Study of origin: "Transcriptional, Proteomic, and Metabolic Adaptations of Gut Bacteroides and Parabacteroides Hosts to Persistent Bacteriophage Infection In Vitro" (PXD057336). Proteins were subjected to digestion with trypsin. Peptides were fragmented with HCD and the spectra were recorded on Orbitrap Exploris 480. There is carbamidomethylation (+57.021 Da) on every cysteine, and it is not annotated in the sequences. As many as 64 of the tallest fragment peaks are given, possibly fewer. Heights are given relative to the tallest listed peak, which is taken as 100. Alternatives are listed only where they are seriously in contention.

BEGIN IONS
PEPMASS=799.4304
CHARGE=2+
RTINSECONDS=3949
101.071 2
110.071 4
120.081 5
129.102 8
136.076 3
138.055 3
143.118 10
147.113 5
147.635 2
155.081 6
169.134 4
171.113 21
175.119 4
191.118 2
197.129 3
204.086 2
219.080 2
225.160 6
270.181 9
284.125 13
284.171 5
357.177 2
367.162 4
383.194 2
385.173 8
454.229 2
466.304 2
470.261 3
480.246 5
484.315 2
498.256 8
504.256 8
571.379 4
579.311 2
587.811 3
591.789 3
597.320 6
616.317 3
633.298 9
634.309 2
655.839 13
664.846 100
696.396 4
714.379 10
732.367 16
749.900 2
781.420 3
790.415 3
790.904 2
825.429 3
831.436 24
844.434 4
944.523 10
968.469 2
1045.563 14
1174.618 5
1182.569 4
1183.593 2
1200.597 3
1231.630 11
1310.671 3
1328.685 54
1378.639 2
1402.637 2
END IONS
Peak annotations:
147.113,y1 +K
284.171,y2 +H
504.256,y4 +GY
633.298,y5 +E
732.367,y6 +V
831.436,y7 +V
944.523,y8 +I
1045.563,y9 +T
1174.618,y10 +E
587.811,y10++
1231.630,y11 +G
616.317,y11++
1328.685,y12 +P
664.846,y12++
714.379,y13++ +V
171.113,b2 +GL
270.181,b3 +V
129.102,y1-H2O
1310.671,y12-H2O
655.839,y12-H2O++
143.118,a2
155.081,PG internal
169.134,VP-CO internal
197.129,VP internal
284.125,PGE internal
383.194,VPGE internal
385.173,PGET internal
498.256,PGETI internal
597.320,PGETIV internal
110.071,imm. H
136.076,imm. Y
Possible peptides:
1. GLVPGETIVVEGYHK (99%)
Formula: C73H116N18O22; Error: -3.1 ppm; Explained intensity: 81%; Bonds covered: 12 of 14; Neutral mass: 1596.846 Da